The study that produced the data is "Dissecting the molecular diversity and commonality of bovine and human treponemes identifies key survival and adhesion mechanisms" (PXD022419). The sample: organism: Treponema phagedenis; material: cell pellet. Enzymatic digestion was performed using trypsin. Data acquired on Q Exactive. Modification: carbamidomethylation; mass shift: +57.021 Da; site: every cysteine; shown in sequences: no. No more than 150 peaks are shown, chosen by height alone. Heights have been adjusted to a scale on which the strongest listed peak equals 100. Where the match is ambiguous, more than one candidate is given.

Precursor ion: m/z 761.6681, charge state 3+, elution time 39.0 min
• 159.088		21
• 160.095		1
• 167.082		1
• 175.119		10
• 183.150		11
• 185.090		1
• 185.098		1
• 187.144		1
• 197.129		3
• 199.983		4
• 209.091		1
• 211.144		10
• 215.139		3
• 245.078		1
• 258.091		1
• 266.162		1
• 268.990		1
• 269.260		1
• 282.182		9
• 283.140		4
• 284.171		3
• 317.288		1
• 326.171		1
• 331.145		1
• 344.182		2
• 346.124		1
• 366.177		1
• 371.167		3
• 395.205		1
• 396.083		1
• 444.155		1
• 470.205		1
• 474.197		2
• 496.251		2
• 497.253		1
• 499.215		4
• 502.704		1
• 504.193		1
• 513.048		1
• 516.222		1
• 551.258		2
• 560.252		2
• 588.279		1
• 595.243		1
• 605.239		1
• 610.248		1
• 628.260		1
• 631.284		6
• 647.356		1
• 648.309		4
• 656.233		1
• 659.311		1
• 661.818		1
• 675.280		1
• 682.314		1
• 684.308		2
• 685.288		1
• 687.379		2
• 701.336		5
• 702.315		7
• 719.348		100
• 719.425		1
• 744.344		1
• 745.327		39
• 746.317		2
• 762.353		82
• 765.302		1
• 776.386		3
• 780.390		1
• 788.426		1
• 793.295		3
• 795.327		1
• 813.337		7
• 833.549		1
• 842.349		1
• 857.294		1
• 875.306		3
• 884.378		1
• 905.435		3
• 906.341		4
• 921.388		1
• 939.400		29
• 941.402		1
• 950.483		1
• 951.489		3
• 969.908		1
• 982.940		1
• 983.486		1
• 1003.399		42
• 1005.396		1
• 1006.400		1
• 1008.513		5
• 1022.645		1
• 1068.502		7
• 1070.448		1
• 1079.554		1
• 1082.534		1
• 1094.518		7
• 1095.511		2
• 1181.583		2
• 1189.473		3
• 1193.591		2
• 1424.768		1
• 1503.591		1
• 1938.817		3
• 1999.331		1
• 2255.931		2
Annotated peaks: y2 +HK (284.171); y4 +M(ox)E (560.252); y5 +D (675.280); y6 +A (746.317); y7 +C (906.341); y8 +P (1003.399); y9 +W (1189.473); y9++ (595.243); y12 +EGQ (1503.591); b2 +PL (211.144); b3 +A (282.182); b8 (780.390); b11 +EGQ (1094.518); y2-H2O (266.162); y3-H2O (395.205); y4-CH4SO (496.251); y6-CH4SO (682.314); y7-CH4SO (842.349); y8-CH4SO (939.400); b7-H2O (647.356); a2 (183.150); PGQ internal (283.140); TDE internal (346.124); PCAD internal (444.155); PGQTD internal (499.215); PGQTDE internal (628.260); y4-CH4SO 13C (497.253); b11 13C (1095.511)
Best match: PLAPGQTDEGQWPCADM(ox)EHK [firm, 99%]
PTMs: oxidation on M17; From protein: Phosphoenolpyruvate carboxykinase [GTP] (pckG, A0A0B7H049); Observed mass: 2281.982 Da; Stretches of unproven order: P1-L2, P4-D8, E9-Q11, M17-E18, H19-K20